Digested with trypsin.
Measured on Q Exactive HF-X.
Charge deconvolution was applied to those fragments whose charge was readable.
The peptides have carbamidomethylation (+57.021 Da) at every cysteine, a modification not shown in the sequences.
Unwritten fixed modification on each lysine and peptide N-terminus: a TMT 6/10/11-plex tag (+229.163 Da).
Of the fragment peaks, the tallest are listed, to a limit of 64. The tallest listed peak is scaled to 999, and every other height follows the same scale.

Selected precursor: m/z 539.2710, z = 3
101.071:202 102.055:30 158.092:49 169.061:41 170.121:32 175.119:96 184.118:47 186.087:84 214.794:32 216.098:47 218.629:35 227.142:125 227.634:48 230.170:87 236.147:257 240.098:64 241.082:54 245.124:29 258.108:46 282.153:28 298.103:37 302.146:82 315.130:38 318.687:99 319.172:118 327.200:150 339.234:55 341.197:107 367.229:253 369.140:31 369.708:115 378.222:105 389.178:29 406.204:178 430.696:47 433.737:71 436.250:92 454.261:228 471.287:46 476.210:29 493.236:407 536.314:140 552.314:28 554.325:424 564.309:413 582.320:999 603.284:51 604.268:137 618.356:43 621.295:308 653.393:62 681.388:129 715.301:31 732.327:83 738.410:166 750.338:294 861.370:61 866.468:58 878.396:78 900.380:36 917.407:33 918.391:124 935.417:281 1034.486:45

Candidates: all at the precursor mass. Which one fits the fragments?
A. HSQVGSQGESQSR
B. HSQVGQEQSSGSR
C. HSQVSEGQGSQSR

B

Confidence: very strong
Identified fragments: immonium Q = 101.071; immonium E = 102.055; y1-NH3+ = 158.092; y1+ = 175.119; b1++ = 184.118; int. GQ = 186.087; int. SQ = 216.098; b2-H2O++ = 218.629; b2++ = 227.634; whole tag = 230.170; int. QE-H2O = 240.098; y2-NH3+ = 245.124; int. QE = 258.108; y3-NH3+ = 302.146; int. GQE = 315.130; y3+ = 319.172; a1+ = 339.234; b4++ = 341.197; b1+ = 367.229; b5++ = 369.708; y4-NH3+ = 389.178; y4+ = 406.204; y8-H2O++ = 430.696; b6++ = 433.737; b2-H2O+ = 436.250; b2+ = 454.261; y5-NH3+ = 476.210; y5+ = 493.236; a3+ = 554.325; b3-H2O+ = 564.309; b3+ = 582.320; y6-H2O+ = 603.284; y6-NH3+ = 604.268; y6+ = 621.295; a4+ = 653.393; b4+ = 681.388; y7-H2O+ = 732.327; b5+ = 738.410; y7+ = 750.338; y8-NH3+ = 861.370; b6+ = 866.468; y8+ = 878.396; y9-H2O+ = 917.407; y9-NH3+ = 918.391; y9+ = 935.417; y10+ = 1034.486